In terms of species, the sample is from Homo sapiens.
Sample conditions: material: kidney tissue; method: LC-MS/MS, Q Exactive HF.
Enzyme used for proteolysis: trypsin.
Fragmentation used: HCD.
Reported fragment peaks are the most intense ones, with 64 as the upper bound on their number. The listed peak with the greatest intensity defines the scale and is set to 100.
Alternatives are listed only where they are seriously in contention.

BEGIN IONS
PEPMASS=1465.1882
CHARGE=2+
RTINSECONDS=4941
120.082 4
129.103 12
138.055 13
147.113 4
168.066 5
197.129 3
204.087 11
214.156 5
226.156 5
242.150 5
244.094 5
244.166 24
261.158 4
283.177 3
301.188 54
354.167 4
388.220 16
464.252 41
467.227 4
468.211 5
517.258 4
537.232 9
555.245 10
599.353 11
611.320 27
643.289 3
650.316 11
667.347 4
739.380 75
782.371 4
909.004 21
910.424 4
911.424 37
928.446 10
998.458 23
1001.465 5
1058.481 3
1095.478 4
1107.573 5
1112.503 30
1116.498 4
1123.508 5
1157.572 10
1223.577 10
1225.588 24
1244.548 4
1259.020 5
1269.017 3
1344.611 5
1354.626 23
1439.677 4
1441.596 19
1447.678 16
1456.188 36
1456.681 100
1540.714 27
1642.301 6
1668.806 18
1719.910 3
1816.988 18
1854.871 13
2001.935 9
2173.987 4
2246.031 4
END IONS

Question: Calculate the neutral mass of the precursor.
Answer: 2928.362 Da, found by subtracting 1.00728 from the m/z and multiplying the difference by 2.

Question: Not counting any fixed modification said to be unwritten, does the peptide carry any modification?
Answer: No.

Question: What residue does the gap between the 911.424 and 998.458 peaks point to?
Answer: gap=87.034; residue=serine (S); residue mass=87.032

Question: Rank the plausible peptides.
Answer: QLENSLNEFGEKWELNSGDGAFYGPK [99%]

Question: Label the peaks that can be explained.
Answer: 120.082 (immonium F); 129.103 (y1-H2O); 147.113 (y1); 214.156 (a2); 226.156 (y2-H2O); 242.150 (b2); 244.094 (internal EN); 244.166 (y2); 283.177 (y3-H2O); 301.188 (y3); 354.167 (b3-NH3); 464.252 (y4); 467.227 (b4-H2O); 468.211 (b4-NH3); 555.245 (b5-NH3); 611.320 (y5); 667.347 (b6-H2O); 739.380 (y7); 782.371 (b7-NH3); 910.424 (b8-H2O); 911.424 (y9); 928.446 (b8); 998.458 (y10); 1001.465 (y18 2+); 1058.481 (b9-NH3); 1095.478 (y11-NH3); 1112.503 (y11); 1225.588 (y12); 1244.548 (b11-NH3); 1344.611 (y24 2+); 1354.626 (y13); 1456.188 (precursor-H2O 2+); 1456.681 (precursor-NH3 2+); 1540.714 (y14); 1668.806 (y15); 1854.871 (y17); 2001.935 (y18); 2173.987 (b19-NH3)

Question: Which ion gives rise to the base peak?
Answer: m/z 1456.681 is due to precursor-NH3 2+, that is, the whole peptide after loss of ammonia.

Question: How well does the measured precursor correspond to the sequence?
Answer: The m/z should be 1465.1856 in theory, so the error is +1.8 ppm.

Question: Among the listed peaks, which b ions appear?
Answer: b2 and b8.

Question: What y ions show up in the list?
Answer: y1, y2, y3, y4, y5, y7, y9, y10, y11, y12, y13, y14, y15, y17, y18 and y24.